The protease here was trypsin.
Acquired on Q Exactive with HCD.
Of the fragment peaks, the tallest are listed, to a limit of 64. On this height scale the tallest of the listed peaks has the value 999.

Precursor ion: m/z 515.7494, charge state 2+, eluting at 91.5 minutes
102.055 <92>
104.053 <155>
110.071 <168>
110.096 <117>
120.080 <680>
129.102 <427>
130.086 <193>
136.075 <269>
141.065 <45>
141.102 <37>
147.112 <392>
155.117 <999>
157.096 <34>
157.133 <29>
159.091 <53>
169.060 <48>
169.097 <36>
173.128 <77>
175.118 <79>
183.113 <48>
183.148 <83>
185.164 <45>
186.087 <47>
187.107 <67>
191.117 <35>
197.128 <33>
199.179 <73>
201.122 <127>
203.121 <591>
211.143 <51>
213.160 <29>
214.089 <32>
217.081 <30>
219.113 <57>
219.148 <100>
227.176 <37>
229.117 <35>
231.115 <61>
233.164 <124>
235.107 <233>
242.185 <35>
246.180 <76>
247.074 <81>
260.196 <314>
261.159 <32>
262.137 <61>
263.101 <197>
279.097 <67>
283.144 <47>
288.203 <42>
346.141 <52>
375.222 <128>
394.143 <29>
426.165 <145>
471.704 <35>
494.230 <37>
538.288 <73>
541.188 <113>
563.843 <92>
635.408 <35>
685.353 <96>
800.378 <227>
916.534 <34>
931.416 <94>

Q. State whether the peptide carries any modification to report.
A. Negative.

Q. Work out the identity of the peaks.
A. 104.05 -> imm(M); 120.08 -> imm(F); 129.10 -> y1-H2O; 130.09 -> y1-NH3; 136.08 -> imm(Y); 147.11 -> y1; 201.12 -> internal DL-CO; 203.12 -> a2; 229.12 -> internal DL; 231.12 -> b2; 235.11 -> internal DF-CO; 242.19 -> y2-H2O; 247.07 -> internal MD; 260.20 -> y2; 263.10 -> internal DF; 279.10 -> internal YD; 346.14 -> b3; 375.22 -> y3; 394.14 -> internal MDF; 426.17 -> internal DFY; 538.29 -> y4; 541.19 -> internal DFYD; 685.35 -> y5; 800.38 -> y6; 931.42 -> y7

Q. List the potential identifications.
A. VMDFYDLK
Confidence: very high

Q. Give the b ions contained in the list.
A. b2 and b3.